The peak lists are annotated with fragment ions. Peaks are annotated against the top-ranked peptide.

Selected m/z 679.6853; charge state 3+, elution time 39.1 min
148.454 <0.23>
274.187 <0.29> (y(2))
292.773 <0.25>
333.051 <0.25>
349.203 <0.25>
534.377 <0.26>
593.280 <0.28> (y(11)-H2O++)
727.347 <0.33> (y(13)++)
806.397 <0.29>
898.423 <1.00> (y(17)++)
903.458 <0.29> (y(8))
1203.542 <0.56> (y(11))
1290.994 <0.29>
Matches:
- LKADGVHIGQDDADAKEVR - 90%
Formula: C85H141N27O31; Theoretical neutral mass: 2036.0287 Da; Error: +2.6 ppm; Bond coverage: 5 of 18; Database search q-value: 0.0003; Species: Bacillus atrophaeus

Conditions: Derived from Bacillus atrophaeus ATCC 9372. For digestion, trypsin was used. MS instrument: Q Exactive HF.